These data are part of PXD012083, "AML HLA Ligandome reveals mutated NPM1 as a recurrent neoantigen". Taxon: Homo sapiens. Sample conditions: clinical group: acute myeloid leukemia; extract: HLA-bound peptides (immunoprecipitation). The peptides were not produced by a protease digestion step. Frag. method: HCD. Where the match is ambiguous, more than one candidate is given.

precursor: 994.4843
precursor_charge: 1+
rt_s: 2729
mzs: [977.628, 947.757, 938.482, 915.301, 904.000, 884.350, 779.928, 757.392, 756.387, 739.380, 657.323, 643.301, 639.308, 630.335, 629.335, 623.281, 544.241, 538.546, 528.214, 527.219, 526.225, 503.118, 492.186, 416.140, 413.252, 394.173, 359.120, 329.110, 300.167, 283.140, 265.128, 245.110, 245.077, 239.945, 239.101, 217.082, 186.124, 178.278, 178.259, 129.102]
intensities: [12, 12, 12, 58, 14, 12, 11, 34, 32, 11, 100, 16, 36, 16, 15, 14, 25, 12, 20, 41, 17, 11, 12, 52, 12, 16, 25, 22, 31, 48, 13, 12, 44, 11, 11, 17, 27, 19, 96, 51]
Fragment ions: 239.101 = y2 | 245.077 = b2 | 359.120 = b3 | 416.140 = b4 | 544.241 = b5 | 657.323 = b6 | 756.387 = b7 | 526.225 = b5-H2O | 527.219 = b5-NH3 | 639.308 = b6-H2O | 217.082 = a2 | 300.167 = internal NGK | 413.252 = internal NGKI
Possible sequences:
#1 DENGKIVGY	99%
Mods: none | Formula: C43H67N11O16 | Monoisotopic mass: 993.4767 Da | Precursor error: +0.3 ppm | Matched intensity: 42% | Backbone bonds with an ion: 6 of 8 | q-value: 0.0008 | Protein match: N-alpha-acetyltransferase 10 (NAA10, P41227)